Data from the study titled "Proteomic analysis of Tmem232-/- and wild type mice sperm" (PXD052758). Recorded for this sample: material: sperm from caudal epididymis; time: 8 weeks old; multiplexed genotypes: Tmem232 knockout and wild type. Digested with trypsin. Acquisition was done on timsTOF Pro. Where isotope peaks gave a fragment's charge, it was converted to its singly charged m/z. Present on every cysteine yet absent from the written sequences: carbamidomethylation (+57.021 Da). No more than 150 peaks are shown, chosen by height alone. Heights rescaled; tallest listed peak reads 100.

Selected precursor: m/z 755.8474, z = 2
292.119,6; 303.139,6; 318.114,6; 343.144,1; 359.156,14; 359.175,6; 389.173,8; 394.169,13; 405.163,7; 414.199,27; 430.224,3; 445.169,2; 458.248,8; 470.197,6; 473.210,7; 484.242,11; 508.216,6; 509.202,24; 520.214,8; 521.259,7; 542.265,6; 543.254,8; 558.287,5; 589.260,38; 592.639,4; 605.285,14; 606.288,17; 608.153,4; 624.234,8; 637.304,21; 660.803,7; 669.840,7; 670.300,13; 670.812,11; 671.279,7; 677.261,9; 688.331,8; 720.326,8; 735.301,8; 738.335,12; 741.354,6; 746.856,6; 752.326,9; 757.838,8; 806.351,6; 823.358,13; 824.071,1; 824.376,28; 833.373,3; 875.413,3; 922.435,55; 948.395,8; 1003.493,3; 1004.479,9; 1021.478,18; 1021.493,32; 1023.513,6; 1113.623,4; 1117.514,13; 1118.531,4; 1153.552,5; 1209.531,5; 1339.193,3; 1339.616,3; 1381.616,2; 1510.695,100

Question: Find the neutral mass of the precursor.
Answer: The neutral mass is 1509.680 Da, from (m/z − 1.00728) × 2.

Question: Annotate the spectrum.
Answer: 394.17 = y3, 509.20 = y4, 637.30 = y5, 752.33 = y6, 823.36 = y7, 922.44 = y8, 1021.49 = y9, 605.29 = y11^2+, 720.33 = y13^2+, 359.16 = b4, 589.26 = b6, 688.33 = b7, 1117.51 = b11, 735.30 = y6-17, 1003.49 = y9-18, 1004.48 = y9-17, 660.80 = y12-18^2+, 741.35 = b8-18, 746.86 = prec-18^2+

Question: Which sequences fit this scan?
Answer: ATEGMVVADKN[Deamidated]CSK, probability 99%

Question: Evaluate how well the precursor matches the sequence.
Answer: m/z (calc) = 755.8474; error = -0.1 ppm.

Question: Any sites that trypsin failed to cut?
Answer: 1, C-terminal to K10.

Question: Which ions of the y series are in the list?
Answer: y3, y4, y5, y6, y7, y8, y9, y11 and y13.